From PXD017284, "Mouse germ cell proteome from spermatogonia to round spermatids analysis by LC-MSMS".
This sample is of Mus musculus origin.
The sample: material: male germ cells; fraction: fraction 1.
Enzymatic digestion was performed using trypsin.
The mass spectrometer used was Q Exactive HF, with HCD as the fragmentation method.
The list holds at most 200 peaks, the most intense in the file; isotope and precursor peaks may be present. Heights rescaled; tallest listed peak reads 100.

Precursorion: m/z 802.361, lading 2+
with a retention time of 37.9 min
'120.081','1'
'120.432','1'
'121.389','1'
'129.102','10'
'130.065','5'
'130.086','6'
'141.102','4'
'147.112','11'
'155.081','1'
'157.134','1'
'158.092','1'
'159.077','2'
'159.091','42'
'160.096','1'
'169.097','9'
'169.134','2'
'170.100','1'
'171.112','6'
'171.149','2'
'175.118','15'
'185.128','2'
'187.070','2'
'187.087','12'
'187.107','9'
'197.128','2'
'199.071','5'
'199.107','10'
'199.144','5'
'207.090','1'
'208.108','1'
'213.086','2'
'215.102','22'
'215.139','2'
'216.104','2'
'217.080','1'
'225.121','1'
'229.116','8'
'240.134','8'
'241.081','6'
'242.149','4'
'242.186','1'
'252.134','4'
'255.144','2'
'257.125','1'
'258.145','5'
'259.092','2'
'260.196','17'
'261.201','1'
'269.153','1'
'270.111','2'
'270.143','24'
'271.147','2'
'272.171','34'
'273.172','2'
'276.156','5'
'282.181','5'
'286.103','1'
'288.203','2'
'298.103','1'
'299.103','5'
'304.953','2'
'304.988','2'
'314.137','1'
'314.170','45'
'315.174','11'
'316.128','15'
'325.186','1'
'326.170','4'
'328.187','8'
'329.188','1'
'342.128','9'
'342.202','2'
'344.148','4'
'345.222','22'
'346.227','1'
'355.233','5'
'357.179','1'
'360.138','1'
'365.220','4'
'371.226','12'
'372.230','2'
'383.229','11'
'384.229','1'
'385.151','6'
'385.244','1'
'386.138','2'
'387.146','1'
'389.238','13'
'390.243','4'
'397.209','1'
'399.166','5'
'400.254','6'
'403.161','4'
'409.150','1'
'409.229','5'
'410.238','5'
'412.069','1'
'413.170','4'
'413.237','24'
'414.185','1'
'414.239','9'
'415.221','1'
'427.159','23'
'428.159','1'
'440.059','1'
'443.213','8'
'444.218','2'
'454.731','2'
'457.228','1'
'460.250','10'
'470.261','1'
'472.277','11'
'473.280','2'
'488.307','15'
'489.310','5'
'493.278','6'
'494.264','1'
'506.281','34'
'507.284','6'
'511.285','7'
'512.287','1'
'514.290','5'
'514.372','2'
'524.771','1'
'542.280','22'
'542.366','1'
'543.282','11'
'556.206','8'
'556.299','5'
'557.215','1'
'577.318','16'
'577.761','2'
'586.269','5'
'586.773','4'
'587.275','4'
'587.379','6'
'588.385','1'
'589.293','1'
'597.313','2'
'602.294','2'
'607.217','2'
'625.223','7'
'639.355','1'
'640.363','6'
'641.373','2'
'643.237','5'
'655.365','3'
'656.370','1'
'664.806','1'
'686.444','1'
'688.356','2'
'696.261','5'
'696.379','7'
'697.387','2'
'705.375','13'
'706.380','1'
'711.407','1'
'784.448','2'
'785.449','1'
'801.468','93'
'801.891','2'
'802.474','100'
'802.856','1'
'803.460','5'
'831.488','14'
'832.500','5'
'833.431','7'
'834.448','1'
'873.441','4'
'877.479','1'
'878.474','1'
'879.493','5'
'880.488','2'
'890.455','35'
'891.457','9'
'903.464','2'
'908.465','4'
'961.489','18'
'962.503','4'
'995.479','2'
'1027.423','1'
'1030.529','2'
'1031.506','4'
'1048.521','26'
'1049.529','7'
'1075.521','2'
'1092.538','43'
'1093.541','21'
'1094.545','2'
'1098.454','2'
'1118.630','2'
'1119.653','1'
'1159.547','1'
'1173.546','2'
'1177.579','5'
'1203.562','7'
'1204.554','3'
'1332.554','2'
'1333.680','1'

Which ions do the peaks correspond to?
| m/z | ion |
|---|---|
| 175.12 | y1 +R |
| 272.17 | y2 +P |
| 409.23 | y3 +H |
| 506.28 | y4 +P |
| 577.32 | y5 +A |
| 705.38 | y6 +Q |
| 833.43 | y7 +Q |
| 890.46 | y8 +G |
| 961.49 | y9 +A |
| 1048.52 | y10 +S |
| 524.77 | y10^2+ |
| 1177.58 | y11 +E |
| 589.29 | y11^2+ |
| 241.08 | b2 +[-17.0265]-QE |
| 427.16 | b3 +W |
| 556.21 | b4 +E |
| 643.24 | b5 +S |
| 1098.45 | b10 |
| 1332.55 | b12 +PH |
| 158.09 | y1-NH3 |
| 255.14 | y2-NH3 |
| 688.36 | y6-NH3 |
| 1031.51 | y10-NH3 |
| 1159.55 | y11-H2O |
| 409.15 | b3-H2O |
| 625.22 | b5-H2O |
| 696.26 | b6-H2O |
| 213.09 | a2 |
| 399.17 | a3 |
| 257.13 | int AGQ |
| 385.15 | int WES-H2O |
| 403.16 | int WES |
| 159.09 | immonium W |
| 160.10 | immonium W isotope |
| 273.17 | y2 isotope |
| 428.16 | b3 isotope |
| 507.28 | y4 isotope |
| 706.38 | y6 isotope |
| 891.46 | y8 isotope |
| 1049.53 | y10 isotope |

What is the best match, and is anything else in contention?
[-17.0265]-QEWESAGQQAPHPR
Confidence: 99%

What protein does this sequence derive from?
Drebrin-like protein (Dbnl, Q62418), residues 253 to 266.

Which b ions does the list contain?
b2, b3, b4, b5, b10 and b12.

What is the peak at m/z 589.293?
The peak at m/z 589.293 belongs to y11^2+, i.e. the last 11 residues (ESAGQQAPHPR), charge 2+.

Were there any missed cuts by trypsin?
It has none.